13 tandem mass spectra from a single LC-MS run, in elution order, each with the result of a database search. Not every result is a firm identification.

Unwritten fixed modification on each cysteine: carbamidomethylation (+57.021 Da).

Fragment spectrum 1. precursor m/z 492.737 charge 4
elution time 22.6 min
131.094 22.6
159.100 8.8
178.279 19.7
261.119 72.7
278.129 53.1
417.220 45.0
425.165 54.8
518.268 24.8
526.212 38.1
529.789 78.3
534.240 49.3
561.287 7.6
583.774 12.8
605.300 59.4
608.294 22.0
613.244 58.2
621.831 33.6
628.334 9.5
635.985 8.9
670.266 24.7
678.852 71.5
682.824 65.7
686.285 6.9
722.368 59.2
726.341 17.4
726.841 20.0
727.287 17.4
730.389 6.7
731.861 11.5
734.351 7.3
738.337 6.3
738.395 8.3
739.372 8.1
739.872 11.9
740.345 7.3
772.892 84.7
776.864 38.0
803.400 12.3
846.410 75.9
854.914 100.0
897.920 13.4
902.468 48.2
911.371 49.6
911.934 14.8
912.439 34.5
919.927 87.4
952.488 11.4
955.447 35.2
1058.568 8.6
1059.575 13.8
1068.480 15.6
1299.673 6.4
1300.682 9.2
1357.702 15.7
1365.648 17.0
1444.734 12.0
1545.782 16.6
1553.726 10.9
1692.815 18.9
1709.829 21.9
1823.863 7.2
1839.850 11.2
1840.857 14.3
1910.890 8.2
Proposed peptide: ENRTSTPVRSPGGSTM[Oxidation]M[Oxidation]K
Posterior probability: 0.99
Bonds covered: 15 of 17
Labelled peaks: z16^2 (854.914), c17^2 (919.927), c15^2 (772.892), c9^2 (529.789), c16^2 (846.410), c2 (261.119), c13^2 (678.852), z13^2 (682.824), c5 (605.300), c14^2 (722.368), z5 (613.244), z3 (425.165), z2 (278.129), z9 (911.371), z10^2 (534.240), c8 (902.468), c3 (417.220), z4 (526.212), z15^2 (776.864), c11^2 (621.831), c4 (518.268), z6 (670.266), z1 (131.094), z17^3 (608.294), z16+H (1709.829), z14^2 isotope (726.841), z14^2 (726.341), z7 (727.287), z13+H (1365.648), z10+H (1068.480), z17^2 (911.934), z11^2 (583.774), c7 (803.400), z15+H (1553.726), c12 isotope (1300.682), c9 (1058.568), z17+H (1823.863), y6 (686.285), c12 (1299.673)

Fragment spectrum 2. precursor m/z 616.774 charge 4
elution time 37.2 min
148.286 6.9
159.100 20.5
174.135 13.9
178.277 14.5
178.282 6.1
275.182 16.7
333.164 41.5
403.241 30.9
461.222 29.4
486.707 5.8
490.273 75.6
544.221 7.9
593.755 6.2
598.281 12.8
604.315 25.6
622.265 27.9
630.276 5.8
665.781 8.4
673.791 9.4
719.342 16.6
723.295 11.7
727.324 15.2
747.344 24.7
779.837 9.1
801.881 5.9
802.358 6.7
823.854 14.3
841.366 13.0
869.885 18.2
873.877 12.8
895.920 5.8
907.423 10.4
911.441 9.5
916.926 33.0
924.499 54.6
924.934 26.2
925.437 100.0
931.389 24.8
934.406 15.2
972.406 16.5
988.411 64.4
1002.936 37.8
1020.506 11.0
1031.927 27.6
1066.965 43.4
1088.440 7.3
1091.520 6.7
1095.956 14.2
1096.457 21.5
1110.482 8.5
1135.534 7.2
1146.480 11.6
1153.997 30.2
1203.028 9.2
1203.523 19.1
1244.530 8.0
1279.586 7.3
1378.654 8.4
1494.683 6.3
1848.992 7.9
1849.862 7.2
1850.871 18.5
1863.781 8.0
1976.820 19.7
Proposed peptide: RTQSNDTSLDSGVDMNEHQSSR
Posterior probability: 0.99
Bonds covered: 20 of 21
Labelled peaks: c4 (490.273), z18^2 (988.411), c19^2 (1066.965), z3 (333.164), c18^2 (1002.936), c3 (403.241), c21^2 (1153.997), z4 (461.222), z11^2 (622.265), z19^2 (1031.927), c5 (604.315), z17^2 (931.389), c14^2 (747.344), z20^2 isotope (1096.457), z1 (159.100), z18+H (1976.820), c16^2 (869.885), c2 (275.182), c6 (719.342), z8 (972.406), z6 (727.324), c17^2 (934.406), z20^2 (1095.956), c1 (174.135), z7 (841.366), z16^2 (873.877), z5 (598.281), z13^2 (723.295), z21^2 (1146.480), c9 (1020.506), c8 (907.423), z14^2 (779.837), c20^2 (1110.482), z12^2 (665.781), c13 (1378.654), z11+H (1244.530), z9^2 (544.221), z9+H (1088.440), c12 (1279.586), c10 (1135.534), z10^2 (593.755), z8^2 (486.707)

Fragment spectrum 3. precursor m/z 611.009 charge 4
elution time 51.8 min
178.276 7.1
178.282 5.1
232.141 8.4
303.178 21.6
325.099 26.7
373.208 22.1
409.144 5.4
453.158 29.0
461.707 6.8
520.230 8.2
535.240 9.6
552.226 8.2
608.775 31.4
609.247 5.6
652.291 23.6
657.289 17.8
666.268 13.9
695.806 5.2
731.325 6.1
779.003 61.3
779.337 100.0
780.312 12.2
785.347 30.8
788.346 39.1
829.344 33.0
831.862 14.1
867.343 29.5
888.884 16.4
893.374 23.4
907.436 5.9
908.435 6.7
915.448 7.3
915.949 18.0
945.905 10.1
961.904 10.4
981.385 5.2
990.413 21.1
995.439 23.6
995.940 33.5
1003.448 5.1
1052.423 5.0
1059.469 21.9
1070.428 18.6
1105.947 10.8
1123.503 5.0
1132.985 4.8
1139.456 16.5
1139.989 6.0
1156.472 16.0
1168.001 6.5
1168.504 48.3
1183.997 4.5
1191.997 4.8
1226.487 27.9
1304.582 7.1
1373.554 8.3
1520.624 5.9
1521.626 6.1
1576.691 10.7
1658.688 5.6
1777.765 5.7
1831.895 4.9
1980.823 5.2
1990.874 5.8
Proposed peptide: CM[Oxidation]QVGGNSNASSFFHQHGCATK
Posterior probability: 0.99
Bonds covered: 21 of 21
Labelled peaks: z14^2 (788.346), z19^2 isotope (995.940), c15^2 (829.344), z10^2 (608.775), z7 (785.347), c8 (867.343), c3 (453.158), c12 (1226.487), c2 (325.099), z19^2 (995.439), z11^2 (652.291), c16^2 (893.374), z20^2 (1059.469), z3 (303.178), c18^2 (990.413), c19^2 (1070.428), z6 (657.289), c11 (1139.456), z16^2 (888.884), c21^2 (1156.472), z15^2 (831.862), c6 (666.268), c7 (780.312), c20^2 (1105.947), z14+H (1576.691), c17^2 (961.904), z18^2 (945.905), z9^2 (535.240), z2 (232.141), c13 (1373.554), c4 (552.226), z5 (520.230), z11+H (1304.582), z8^2 (461.707), z13^2 (731.325), c14 isotope (1521.626), c14 (1520.624), z19+H (1990.874), z16+H (1777.765), c5 (609.247), z12^2 (695.806), c9 (981.385), c10 (1052.423), z21^2 (1132.985)

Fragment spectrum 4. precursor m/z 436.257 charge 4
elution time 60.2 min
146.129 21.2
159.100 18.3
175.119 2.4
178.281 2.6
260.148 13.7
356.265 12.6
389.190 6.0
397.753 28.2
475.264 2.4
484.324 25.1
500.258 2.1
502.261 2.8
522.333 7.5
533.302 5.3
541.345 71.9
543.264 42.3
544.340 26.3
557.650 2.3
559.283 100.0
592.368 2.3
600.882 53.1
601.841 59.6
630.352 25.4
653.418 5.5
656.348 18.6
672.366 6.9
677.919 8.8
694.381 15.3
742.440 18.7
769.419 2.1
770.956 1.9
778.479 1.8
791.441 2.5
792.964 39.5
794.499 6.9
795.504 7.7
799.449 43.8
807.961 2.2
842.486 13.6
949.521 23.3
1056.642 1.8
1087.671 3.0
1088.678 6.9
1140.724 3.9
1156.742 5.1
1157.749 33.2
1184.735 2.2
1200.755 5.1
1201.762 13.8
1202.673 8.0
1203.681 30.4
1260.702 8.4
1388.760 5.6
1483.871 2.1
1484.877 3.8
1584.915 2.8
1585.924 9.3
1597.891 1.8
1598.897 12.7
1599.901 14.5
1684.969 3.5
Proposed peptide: KLPQGRPVPPLGPETR
Posterior probability: 0.99
Bonds covered: 10 of 15
Labelled peaks: y5 (559.283), c5 (541.345), z11^2 (601.841), c11^2 (600.882), z15^2 (799.449), z5 (543.264), c15^2 (792.964), z11+H (1203.681), c7^2 (397.753), c10^2 (544.340), z12^2 (630.352), c4 (484.324), z9 (949.521), c1 (146.129), c14^2 (742.440), z6 (656.348), z1 (159.100), z13^2 (694.381), z15+H isotope (1599.901), z2 (260.148), z15+H (1598.897), c3 (356.265), c13^2 (677.919), z12+H (1260.702), z11 (1202.673), c7 (794.499), y6 (672.366), z3 (389.190), z13+H (1388.760), z15^3 (533.302), c11 (1200.755), c10 (1087.671), c15 (1584.915), y4 (502.261), z9^2 (475.264), y1 (175.119), y7 (769.419), c14 (1483.871), z15 (1597.891)

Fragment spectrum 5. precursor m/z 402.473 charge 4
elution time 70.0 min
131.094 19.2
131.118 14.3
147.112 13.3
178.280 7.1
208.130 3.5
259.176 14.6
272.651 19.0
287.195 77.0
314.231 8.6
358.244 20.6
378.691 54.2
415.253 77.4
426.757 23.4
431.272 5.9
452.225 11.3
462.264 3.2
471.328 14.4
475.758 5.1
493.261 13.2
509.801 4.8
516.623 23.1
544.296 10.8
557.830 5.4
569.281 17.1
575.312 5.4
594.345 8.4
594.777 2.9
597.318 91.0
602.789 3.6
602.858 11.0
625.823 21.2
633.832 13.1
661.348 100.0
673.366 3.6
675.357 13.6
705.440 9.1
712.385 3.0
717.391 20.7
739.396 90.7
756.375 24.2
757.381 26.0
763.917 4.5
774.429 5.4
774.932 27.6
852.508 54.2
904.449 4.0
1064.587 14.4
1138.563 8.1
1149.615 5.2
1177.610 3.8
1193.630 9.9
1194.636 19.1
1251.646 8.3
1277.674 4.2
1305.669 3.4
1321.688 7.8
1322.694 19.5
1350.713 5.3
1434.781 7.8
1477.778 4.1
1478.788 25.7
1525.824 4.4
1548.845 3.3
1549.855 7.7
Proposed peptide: LQVLHPFDPEQRK
Posterior probability: 0.99
Bonds covered: 10 of 12
Labelled peaks: c11^2 (661.348), c10^2 (597.318), c12^2 (739.396), z3 (415.253), z2 (287.195), c7 (852.508), z6^2 (378.691), z6+H (757.381), z6 (756.375), c7^2 (426.757), z10^2 (625.823), c3 (358.244), z1 (131.094), z4^2 (272.651), z9^2 (569.281), c2 (259.176), c9 (1064.587), c4 (471.328), c1 (131.118), z11^2 (675.357), y1 (147.112), z7^2 (452.225), z4 (544.296), c10 (1193.630), c6 (705.440), z10+H (1251.646), z9+H (1138.563), c11 (1321.688), y3 (431.272), z11+H (1350.713), c12 (1477.778), z7+H (904.449), z3^2 (208.130)

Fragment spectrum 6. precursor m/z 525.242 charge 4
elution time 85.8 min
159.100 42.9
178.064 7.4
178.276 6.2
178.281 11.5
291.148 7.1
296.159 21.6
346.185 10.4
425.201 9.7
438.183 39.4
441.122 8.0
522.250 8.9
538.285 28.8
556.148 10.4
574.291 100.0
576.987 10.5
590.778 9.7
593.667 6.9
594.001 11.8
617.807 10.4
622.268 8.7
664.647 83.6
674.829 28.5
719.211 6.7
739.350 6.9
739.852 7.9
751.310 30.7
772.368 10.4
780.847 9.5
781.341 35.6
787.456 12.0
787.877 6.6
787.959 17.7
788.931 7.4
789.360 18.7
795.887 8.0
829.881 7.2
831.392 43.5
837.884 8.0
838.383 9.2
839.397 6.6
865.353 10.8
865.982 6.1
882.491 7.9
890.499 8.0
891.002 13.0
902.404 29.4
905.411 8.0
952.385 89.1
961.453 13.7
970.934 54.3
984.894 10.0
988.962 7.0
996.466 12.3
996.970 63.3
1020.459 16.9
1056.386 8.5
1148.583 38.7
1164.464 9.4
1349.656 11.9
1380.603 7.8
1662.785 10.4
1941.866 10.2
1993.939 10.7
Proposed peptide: CLM[Oxidation]SPENSDPLFHLEHR
Posterior probability: 0.99
Bonds covered: 13 of 16
Labelled peaks: z9^2 (574.291), c8 (952.385), c16^2 (970.934), z14^2 (831.392), z1 (159.100), c3 (438.183), z9+H (1148.583), c13^2 (781.341), c6 (751.310), c15^2 (902.404), z4 (538.285), z11^2 (674.829), z2 (296.159), z16^2 (961.453), z11+H (1349.656), c7 (865.353), z14+H (1662.785), z10^2 (617.807), z3 (425.201), c10 (1164.464), c14^2 isotope (838.383), c5 (622.268), c14^2 (837.884), z12^2 isotope (739.852), c1 (178.064), c2 (291.148), z12^2 (739.350), z13^2 (787.877)

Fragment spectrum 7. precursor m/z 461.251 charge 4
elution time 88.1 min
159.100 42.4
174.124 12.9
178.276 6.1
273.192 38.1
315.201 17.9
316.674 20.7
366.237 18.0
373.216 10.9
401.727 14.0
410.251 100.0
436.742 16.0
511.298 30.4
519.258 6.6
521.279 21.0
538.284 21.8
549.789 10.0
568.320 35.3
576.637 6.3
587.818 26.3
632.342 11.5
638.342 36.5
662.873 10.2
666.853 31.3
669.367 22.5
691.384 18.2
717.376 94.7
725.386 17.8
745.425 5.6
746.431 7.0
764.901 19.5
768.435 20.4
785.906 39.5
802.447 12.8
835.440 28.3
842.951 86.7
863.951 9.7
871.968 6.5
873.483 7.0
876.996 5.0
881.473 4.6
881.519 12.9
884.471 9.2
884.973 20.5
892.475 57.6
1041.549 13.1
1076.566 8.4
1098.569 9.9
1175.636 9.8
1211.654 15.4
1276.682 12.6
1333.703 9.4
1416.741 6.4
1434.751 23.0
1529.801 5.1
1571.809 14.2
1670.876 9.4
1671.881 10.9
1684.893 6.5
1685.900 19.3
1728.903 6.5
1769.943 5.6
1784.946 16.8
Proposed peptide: VGVHTGTVLCGILGM[Oxidation]RR
Posterior probability: 0.99
Bonds covered: 16 of 16
Labelled peaks: c4 (410.251), z13^2 (717.376), c16^2 (842.951), z1 (159.100), z14^2 (785.906), c3 (273.192), z11^2 (638.342), c6 (568.320), z12^2 (666.853), c5 (511.298), z15^2 (835.440), z10^2 (587.818), z13+H (1434.751), c7 (669.367), z9^2 (538.284), c10^2 (521.279), z5^2 (316.674), c8 (768.435), c15^2 (764.901), y15 (1685.900), c14^2 (691.384), z2 (315.201), c12 (1211.654), z14+H (1571.809), z7^2 (401.727), c10 (1041.549), c2 (174.124), c9 (881.519), z7 (802.447), z11+H (1276.682), z5 (632.342), z6^2 (373.216), z15+H isotope (1671.881), c13^2 (662.873), c11^2 (549.789), c11 (1098.569), z10+H (1175.636), z16^2 (863.951), z15+H (1670.876), z12+H (1333.703), z9+H (1076.566), z6+H (746.431), z4 (519.258), c16 (1684.893), z6 (745.425)

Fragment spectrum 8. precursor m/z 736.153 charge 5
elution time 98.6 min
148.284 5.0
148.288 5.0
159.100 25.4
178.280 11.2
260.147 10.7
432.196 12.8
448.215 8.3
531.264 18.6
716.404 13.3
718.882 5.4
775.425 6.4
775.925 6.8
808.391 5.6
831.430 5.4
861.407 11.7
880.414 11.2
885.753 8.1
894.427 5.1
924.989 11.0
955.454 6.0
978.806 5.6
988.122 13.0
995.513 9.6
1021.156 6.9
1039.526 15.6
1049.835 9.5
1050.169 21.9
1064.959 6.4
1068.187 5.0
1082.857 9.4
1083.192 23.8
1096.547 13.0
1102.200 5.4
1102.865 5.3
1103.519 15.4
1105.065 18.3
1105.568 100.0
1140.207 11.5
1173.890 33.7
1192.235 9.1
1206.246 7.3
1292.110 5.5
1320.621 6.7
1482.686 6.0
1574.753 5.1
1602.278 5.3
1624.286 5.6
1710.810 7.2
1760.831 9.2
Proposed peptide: SEINRVDAHGNILLAPMDVHNEM[Oxidation]NEVAGSVGDTR
Posterior probability: 0.80
Not ruled out: SEINRVDAHGNILLAPM[Oxidation]DVHNEMNEVAGSVGDTR (prob. 0.10)
Labelled peaks for the first candidate: c33^3 (1173.890), z1 (159.100), c30^3 isotope (1083.192), c29^3 isotope (1050.169), z5 (531.264), c9 (1039.526), c6 (716.404), c10 (1096.547), z28^3 (988.122), z4 (432.196), z24^3 (861.407), c32^3 (1140.207), z25^3 (880.414), c17^2 (924.989), z2 (260.147), c29^3 (1049.835), c30^3 (1082.857), y4 (448.215), c14^2 isotope (775.925), c14^2 (775.425), z20^2 (1064.959), c7 (831.430), c13^2 (718.882)

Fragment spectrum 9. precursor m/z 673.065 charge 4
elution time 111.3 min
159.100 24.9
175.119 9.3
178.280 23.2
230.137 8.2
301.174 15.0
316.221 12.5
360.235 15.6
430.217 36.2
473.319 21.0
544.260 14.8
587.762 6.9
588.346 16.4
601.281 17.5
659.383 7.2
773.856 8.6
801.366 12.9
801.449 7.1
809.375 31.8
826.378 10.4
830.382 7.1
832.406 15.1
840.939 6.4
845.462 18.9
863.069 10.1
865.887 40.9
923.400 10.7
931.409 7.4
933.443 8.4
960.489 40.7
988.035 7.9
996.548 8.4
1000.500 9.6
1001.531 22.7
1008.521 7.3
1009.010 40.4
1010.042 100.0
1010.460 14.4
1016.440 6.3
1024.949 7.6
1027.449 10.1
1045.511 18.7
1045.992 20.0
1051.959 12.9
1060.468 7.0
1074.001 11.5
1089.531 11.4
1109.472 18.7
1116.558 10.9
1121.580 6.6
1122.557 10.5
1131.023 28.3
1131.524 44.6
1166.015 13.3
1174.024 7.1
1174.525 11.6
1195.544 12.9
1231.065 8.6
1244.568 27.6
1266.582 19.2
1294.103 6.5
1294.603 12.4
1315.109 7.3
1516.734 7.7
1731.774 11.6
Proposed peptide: SVRLDAWDEAQVEFMASHGNEAAR
Posterior probability: 0.99
Bonds covered: 16 of 23
Labelled peaks: c20^2 isotope (1131.524), z16^2 (865.887), c8 (960.489), z4 (430.217), c20^2 (1131.023), z1 (159.100), c4 (473.319), c23^2 (1266.582), c7 (845.462), z20^2 (1109.472), z6 (601.281), c5 (588.346), c3 (360.235), c14^2 (832.406), z3 (301.174), z5 (544.260), z21^2 (1166.015), z19^2 (1051.959), z15^2 (801.366), c21^2 (1195.544), z16+H (1731.774), z11 (1174.525), c19^2 (1074.001), c9 (1089.531), z17^2 (923.400), z8+H (826.378), z10 (1027.449), y1 (175.119), c22^2 (1231.065), c16^2 (933.443), z2 (230.137), c13 (1516.734), c6 (659.383), z11^2 (587.762), z18^2 (1016.440)

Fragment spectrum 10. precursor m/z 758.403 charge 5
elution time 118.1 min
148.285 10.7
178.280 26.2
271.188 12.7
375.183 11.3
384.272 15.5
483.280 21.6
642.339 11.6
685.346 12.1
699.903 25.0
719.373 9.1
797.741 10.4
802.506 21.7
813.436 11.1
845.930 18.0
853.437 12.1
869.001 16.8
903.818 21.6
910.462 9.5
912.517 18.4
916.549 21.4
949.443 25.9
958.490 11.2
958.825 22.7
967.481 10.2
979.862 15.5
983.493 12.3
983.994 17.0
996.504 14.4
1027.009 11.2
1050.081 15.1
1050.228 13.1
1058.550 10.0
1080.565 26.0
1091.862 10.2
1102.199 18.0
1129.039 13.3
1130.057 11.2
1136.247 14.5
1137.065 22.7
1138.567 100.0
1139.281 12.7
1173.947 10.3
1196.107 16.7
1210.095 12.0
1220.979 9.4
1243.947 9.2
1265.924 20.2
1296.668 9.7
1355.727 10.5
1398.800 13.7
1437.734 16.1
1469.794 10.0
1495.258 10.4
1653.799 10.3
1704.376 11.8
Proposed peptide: RPLHPALNQPGSLQPLSFQNPVYHLNNPVPAM[Oxidation]PK
Posterior probability: 0.90
Bonds covered: 13 of 33
Labelled peaks: z10 (1080.565), c13^2 (699.903), z26^3 isotope (958.825), c7 (802.506), c24^3 (903.818), c8 (916.549), c17^2 (912.517), z15^2 (845.930), z17^2 isotope (983.994), c16^2 (869.001), z21^2 (1196.107), c3 (384.272), c19^2 (1050.081), z27^3 (996.504), c13 (1398.800), c2 (271.188), z17^2 (983.493), z8 (853.437), z6 (642.339), z3 (375.183), z18^2 (1027.009), z26^3 (958.490), z21^3 (797.741), z9 (967.481)

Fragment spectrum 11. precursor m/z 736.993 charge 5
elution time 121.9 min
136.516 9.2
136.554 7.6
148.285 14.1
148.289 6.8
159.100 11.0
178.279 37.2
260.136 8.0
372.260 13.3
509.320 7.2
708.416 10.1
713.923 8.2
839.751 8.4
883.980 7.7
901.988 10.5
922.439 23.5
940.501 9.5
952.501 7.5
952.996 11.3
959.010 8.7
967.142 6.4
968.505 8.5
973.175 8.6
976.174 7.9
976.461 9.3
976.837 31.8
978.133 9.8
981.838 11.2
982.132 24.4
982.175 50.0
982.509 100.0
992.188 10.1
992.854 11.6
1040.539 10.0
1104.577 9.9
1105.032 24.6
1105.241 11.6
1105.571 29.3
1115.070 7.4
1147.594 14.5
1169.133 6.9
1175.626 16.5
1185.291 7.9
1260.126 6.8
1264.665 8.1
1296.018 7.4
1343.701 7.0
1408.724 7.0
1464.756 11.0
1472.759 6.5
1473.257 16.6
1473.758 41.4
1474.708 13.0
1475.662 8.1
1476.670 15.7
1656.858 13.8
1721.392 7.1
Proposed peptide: LIQHAQIPPEDSEIITNM[Oxidation]AHLGVPIVTDSTLRR
Posterior probability: 0.60
Not ruled out: other (prob. 0.40)
Labelled peaks: c3 (372.260), z1 (159.100), c16^2 (901.988), c6 (708.416), z27^3 (992.188), z17^2 (940.501), c17^2 (959.010), c4 (509.320)

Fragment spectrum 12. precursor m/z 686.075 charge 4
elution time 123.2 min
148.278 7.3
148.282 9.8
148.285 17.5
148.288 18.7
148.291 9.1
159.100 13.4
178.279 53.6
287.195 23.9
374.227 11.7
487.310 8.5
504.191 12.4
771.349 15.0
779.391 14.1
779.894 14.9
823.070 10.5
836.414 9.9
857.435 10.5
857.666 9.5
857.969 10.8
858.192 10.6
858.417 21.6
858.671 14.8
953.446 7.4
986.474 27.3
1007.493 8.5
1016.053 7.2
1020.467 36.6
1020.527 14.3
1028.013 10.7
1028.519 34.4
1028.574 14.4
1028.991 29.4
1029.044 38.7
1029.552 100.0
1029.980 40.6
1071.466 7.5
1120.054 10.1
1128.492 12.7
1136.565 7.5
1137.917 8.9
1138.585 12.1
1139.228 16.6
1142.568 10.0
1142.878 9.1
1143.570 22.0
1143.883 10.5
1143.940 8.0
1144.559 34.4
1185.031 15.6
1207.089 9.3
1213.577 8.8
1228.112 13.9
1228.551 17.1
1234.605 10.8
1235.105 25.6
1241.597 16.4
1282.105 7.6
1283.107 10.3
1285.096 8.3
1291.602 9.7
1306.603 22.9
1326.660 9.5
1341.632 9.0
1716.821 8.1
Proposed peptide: YYCLPGGWGNFGAASEEELHLSRK
Posterior probability: 0.90
Bonds covered: 8 of 23
Labelled peaks: z18^2 (986.474), z2 (287.195), c23^2 (1306.603), c22^2 (1228.551), c21^2 (1185.031), c6 (771.349), z14^2 isotope (779.894), z14^2 (779.391), c20^2 (1128.492), c3 (504.191), z3 (374.227), z21^2 (1120.054), z15^2 (836.414), z4 (487.310), c9 (1071.466)

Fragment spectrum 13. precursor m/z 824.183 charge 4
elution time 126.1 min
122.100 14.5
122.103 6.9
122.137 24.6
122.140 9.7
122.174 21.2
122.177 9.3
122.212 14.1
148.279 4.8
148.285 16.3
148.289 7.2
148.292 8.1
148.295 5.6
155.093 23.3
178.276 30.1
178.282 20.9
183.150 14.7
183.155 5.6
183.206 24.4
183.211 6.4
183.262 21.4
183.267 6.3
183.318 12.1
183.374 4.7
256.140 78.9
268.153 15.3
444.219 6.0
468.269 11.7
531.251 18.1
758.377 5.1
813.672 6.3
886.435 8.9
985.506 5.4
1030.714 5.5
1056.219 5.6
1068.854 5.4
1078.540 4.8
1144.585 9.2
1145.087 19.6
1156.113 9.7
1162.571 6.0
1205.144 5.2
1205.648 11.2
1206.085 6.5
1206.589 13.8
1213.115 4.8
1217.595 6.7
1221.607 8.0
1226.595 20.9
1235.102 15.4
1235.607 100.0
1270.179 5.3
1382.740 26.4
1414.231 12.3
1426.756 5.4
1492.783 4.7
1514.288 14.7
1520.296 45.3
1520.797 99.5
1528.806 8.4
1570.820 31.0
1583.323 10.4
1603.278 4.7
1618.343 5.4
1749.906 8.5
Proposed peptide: HTSTSNIQVGPPELTAISNHVSSPLELSIHK
Posterior probability: 0.90
Bonds covered: 10 of 30
Labelled peaks: z29^2 isotope (1520.797), c2 (256.140), z29^2 (1520.296), z30^2 (1570.820), z26^2 (1382.740), c1 (155.093), c22^2 isotope (1145.087), c5 (531.251), z2 (268.153), c29^2 (1514.288), c27^2 (1414.231), z4 (468.269), z23^2 isotope (1205.648), c22^2 (1144.585), c8 (886.435), c4 (444.219), c9 (985.506), z23^2 (1205.144), c7 (758.377)

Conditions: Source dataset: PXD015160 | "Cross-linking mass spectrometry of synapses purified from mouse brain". The origin of the sample is Mus musculus. Cleaved with trypsin. Acquisition details: instrument LTQ Orbitrap, fragmentation ETD.